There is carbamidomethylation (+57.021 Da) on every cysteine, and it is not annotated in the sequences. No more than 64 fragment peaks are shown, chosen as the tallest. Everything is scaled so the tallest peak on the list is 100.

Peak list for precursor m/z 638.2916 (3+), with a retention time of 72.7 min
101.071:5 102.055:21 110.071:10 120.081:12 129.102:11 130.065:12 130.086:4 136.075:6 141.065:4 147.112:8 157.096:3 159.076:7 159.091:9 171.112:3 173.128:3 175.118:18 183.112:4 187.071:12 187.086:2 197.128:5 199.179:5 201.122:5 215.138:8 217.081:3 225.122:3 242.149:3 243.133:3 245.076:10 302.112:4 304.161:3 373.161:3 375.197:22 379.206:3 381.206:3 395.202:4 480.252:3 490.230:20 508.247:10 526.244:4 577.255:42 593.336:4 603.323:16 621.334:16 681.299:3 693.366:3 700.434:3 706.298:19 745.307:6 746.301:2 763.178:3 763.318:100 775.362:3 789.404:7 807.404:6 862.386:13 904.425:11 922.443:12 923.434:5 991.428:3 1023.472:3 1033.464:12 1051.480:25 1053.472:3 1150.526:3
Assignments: y1 +R = 175.118 | y2 +E = 304.161 | y3 +A = 375.197 | y5 +SD = 577.255 | y6 +E = 706.298 | y7 +G = 763.318 | y8 +V = 862.386 | y9 +E = 991.428 | b2 +EL = 243.133 | b4 +QH = 508.247 | b5 +I = 621.334 | b6 +W = 807.404 | b7 +D = 922.443 | b8 +E = 1051.480 | b8^2+ = 526.244 | y7-18 = 745.307 | y7-18^2+ = 373.161 | b2-18 = 225.122 | b5-18 = 603.323 | b6-18 = 789.404 | b6-18^2+ = 395.202 | b7-18 = 904.425 | b8-18 = 1033.464 | a1 = 102.055 | a2 = 215.138 | a4 = 480.252 | a5 = 593.336 | internal VG-28 = 129.102 | internal VG = 157.096 | internal GE-28 = 159.076 | internal GE = 187.071 | internal ES = 217.081 | internal LQ = 242.149 | internal DE = 245.076 | internal WD = 302.112 | internal LQH = 379.206 | imm(Q) = 101.071 | imm(H) = 110.071 | imm(W) = 159.091
Interpretation: ELQHIWDEVGESDAER - near certain
Molecular formula: C81H121N23O31 | Calculated monoisotopic mass: 1911.8599 Da | Mass error: -3.6 ppm | Share of listed intensity explained: 79% | Cleavages seen: 12 of 15 | Taxon: Marchantia polymorpha | Observed mass: 1911.853 Da

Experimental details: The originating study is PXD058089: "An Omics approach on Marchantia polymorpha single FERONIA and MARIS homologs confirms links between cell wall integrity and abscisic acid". Origin (species): Marchantia polymorpha. Conditions of this sample: run type: fraction series; material: thallus with rhizoids; pooled conditions: Tak-1, Tak-2, Mpfer-1, Mpmri-1; extract: strong cation exchange fractionation; fraction: SCX fraction 8. Peptides were produced with trypsin as the protease. Fragmentation by HCD; spectra measured on Q Exactive Plus.